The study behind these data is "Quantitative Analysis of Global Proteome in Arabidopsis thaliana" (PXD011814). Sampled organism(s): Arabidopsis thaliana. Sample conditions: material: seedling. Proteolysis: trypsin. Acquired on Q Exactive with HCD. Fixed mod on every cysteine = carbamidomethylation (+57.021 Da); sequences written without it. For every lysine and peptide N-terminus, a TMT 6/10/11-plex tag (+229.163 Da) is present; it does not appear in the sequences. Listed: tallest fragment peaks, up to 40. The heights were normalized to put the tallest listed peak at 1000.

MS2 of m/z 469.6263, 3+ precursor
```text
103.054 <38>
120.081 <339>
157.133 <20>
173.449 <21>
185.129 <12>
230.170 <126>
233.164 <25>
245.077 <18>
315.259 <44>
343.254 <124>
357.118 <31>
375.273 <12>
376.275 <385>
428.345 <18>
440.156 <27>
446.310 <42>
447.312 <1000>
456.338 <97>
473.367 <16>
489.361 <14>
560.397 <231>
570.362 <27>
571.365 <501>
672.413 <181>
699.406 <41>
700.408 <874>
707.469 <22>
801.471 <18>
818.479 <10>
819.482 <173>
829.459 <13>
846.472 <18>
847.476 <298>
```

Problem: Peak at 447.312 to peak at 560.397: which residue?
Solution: The match is leucine or isoleucine (L/I): gap 113.085, residue mass 113.084.

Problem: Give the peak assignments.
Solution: y2 (447.312) | b4 (700.408) | b3 (571.365) | y1 (376.275) | imm F (120.081) | b5 (847.476) | y3 (560.397) | a4 (672.413) | y5-NH3 (819.482) | whole tag (230.170) | b1 (343.254) | b2 (456.338) | a1 (315.259) | y4 (707.469) | internal LA-CO (157.133) | a2 (428.345) | internal DE (245.077) | b5-H2O (829.459) | internal LA (185.129)

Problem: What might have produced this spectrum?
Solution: LIDEFLAK (99%)

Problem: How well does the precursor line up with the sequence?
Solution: Compared with the calculated m/z (469.6268), the error amounts to -1.1 ppm.

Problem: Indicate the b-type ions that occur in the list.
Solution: b1, b2, b3, b4 and b5.

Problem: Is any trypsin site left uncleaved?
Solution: Missed cleavages: none.

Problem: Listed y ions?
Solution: y1, y2, y3 and y4.